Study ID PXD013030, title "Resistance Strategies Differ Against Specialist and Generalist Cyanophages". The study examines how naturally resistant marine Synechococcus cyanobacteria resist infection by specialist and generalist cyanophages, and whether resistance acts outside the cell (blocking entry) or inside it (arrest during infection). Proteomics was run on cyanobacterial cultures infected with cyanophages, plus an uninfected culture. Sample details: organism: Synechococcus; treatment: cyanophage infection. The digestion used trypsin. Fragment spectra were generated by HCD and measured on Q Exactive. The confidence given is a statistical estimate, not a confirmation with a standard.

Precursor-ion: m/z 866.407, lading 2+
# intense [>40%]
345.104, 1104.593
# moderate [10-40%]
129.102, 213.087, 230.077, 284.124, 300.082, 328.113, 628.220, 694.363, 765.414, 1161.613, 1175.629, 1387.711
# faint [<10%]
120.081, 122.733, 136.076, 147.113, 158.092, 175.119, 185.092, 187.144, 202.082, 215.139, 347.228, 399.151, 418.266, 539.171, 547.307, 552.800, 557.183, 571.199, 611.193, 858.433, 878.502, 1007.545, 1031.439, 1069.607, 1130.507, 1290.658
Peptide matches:
1. [+57.0215]-GDDPDAPELAFEASLK (55%)
2. GD[+57.0215]DPDAPELAFEASLK (15%)
Fragment assignments (best match): 120.081: immonium F, 129.102: y1-H2O, 147.113: y1, 185.092: int(DP-CO), 202.082: a2, 213.087: int(DP), 230.077: b2, 284.124: int(PDA), 328.113: int(DDP), 345.104: b3, 347.228: y3, 399.151: int(DPDA), 418.266: y4, 539.171: b5-H2O, 547.307: y5, 552.800: y10²⁺, 557.183: b5, 628.220: b6, 765.414: y7, 878.502: y8, 1007.545: y9, 1104.593: y10, 1175.629: y11, 1290.658: y12, 1387.711: y13